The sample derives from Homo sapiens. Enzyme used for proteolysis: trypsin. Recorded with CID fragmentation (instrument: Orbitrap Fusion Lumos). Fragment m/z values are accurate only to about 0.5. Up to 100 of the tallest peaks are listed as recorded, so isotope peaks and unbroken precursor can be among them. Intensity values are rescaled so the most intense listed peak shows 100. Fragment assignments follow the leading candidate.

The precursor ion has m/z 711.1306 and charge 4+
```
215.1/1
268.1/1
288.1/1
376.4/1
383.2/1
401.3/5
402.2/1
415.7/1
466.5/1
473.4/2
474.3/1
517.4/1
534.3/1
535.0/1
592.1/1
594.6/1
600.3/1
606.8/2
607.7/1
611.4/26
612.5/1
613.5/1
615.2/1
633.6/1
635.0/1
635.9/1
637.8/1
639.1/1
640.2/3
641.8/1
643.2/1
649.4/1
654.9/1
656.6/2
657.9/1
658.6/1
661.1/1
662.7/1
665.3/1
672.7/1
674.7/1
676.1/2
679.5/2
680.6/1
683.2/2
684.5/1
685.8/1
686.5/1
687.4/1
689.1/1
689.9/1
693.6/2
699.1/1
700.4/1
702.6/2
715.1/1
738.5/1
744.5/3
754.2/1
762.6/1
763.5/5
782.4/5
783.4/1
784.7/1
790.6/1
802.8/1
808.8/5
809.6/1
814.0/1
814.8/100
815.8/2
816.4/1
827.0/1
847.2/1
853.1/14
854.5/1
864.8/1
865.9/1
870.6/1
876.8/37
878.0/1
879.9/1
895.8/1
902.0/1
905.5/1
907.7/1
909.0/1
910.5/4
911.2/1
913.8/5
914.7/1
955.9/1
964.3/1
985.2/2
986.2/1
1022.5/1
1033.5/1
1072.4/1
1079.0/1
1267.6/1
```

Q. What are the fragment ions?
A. 656.6 -> y7^2, 744.5 -> y16^3, 763.5 -> y17^3 +G, 782.4 -> y18^3 +G, 814.8 -> y19^3 +P, 853.1 -> y20^3 +D, 876.8 -> y21^3 +A, 910.5 -> y22^3 +T, 401.3 -> b4, 402.2 -> b4 isotope

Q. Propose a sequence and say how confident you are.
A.
1) LTADPGGSSETSSQVLENHTK(tmt)PK(tmt) (high, 99%)

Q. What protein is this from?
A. DNA repair protein complementing XP-C cells (XPC, Q01831), residues 339 to 361.

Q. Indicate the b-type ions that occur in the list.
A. b4.

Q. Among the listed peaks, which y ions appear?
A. y7, y16, y17, y18, y19, y20, y21 and y22.

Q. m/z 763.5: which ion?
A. m/z 763.5 is due to y17^3, that is, the last 17 residues (GSSETSSQVLENHTKPK), charge 3+.